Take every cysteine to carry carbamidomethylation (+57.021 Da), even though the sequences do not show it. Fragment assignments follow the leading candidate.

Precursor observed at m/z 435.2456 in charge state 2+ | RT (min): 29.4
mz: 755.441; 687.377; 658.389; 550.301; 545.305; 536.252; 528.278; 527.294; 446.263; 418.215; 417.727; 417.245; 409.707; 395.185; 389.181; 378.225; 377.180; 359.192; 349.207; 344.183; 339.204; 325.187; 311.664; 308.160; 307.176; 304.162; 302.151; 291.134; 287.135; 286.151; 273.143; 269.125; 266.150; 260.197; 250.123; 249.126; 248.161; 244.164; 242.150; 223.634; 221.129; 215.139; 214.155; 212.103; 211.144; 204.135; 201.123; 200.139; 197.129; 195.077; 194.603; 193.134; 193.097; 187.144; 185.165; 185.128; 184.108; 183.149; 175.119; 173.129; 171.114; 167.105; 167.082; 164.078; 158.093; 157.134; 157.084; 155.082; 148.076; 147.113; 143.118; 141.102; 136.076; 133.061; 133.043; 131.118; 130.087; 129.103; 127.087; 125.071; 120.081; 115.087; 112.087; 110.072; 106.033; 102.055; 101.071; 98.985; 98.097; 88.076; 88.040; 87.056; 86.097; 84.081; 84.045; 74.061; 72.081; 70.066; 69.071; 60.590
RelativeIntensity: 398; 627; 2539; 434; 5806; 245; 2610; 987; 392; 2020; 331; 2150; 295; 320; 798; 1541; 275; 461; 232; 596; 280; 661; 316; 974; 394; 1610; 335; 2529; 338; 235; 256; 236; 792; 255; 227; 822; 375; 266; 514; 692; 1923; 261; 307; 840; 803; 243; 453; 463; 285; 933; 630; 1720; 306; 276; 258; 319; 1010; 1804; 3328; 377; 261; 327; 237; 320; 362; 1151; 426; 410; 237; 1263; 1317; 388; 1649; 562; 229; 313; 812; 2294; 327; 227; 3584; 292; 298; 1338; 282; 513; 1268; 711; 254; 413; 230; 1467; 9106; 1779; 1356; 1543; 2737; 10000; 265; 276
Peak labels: {"imm(P)": 70.066, "imm(E-H2O)": 84.045, "imm(L/I)": 86.097, "a1": 87.056, "imm(Q)": 101.071, "imm(E)": 102.055, "imm(R-NH3)": 112.087, "y1-NH3": 158.093, "y1": 175.119, "PL-CO internal": 183.149, "a2": 184.108, "b2-NH3": 195.077, "PL internal": 211.144, "b2": 212.103, "LQ-CO internal": 214.155, "LQ internal": 242.150, "y2-H2O": 286.151, "y2-NH3": 287.135, "y2": 304.162, "b3-H2O": 307.176, "b3-NH3": 308.160, "b3": 325.187, "PLQ internal": 339.204, "y6(2+)": 378.225, "y3": 417.245, "y4-H2O": 527.294, "y4-NH3": 528.278, "y4": 545.305, "y5": 658.389, "y6": 755.441}
Peptide: NPLQIER
Reliability: 99%
Other possibilities: -
PTMs: none
Chemical formula: C37H64N12O12
Monoisotopic mass: 868.4767 Da
Mass error: -0.0 ppm
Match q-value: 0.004
Observed mass: 868.477 Da
Stretches of unproven order: none

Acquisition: Sample conditions: material: lung. The digesting enzyme was trypsin. Fragment ions were generated by HCD.